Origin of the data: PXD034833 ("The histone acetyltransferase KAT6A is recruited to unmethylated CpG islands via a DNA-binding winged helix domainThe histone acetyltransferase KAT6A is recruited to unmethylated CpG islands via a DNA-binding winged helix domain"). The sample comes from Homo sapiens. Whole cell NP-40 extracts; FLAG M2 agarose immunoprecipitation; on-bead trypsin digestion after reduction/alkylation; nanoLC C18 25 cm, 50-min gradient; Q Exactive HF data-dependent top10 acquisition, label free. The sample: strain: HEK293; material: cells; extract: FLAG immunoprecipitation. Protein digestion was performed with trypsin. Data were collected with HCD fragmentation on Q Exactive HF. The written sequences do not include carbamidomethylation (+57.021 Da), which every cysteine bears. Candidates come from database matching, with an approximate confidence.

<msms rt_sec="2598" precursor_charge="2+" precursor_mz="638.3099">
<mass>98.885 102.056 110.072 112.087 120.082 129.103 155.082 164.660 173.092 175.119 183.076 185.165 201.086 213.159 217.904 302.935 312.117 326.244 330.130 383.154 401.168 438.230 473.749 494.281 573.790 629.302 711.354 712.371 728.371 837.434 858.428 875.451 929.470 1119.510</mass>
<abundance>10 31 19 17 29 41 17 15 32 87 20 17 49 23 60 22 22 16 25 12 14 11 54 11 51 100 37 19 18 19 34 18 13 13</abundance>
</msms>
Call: EAEAFAYYRR (high)
PTMs: none | Molecular formula: C58H82N16O17 | Calculated mass: 1274.6044 Da | Precursor mass error: +0.7 ppm | Matched intensity: 68% | Bond coverage: 6 of 9 | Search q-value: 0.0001 | Protein: MAX gene-associated protein (MGA, Q8IWI9) | Location: 2417-2426 | Organism: Homo sapiens | Stretches of unproven order: F5-Y7, Y8-R9
Peak assignments: 175.119 [y1] | 494.281 [y3] | 875.451 [y6] | 438.230 [y6++] | 473.749 [y7++] | 573.790 [y9++] | 201.086 [b2] | 330.130 [b3] | 401.168 [b4] | 711.354 [y5-NH3] | 858.428 [y6-NH3] | 929.470 [y7-NH3] | 183.076 [b2-H2O] | 312.117 [b3-H2O] | 383.154 [b4-H2O] | 102.056 [a1] | 173.092 [a2] | 629.302 [precursor-H2O++] | 112.087 [R-NH3 immonium] | 120.082 [F immonium]